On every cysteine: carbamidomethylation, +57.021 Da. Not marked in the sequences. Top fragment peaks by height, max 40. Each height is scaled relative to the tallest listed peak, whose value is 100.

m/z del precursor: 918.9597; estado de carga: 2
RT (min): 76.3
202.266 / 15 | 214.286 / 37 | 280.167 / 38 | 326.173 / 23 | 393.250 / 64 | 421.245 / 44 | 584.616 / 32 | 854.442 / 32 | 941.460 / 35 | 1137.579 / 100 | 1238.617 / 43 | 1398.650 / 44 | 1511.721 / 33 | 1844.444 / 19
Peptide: EPVICTPVSSGFEK[Lactyl]SK
Probability: 0.30
Next best: none
Observed mass: 1835.905 Da
Peak assignments: {"y7": 854.442, "y8": 941.460, "y10": 1137.579, "y11": 1238.617, "y12": 1398.650, "y13": 1511.721, "b3": 326.173, "b4-H2O": 421.245}

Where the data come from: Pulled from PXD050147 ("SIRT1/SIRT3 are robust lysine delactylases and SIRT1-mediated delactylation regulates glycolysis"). The sample comes from Homo sapiens. The sample: strain: HepG2; material: cells; health: hepatoblastoma; genotype: wild type; extract: lysine lactylation peptide enrichment (pan anti-Kla). Enzymatic digestion was performed using trypsin. The peptide ions were fragmented by HCD; the mass spectrometer was Q Exactive HF.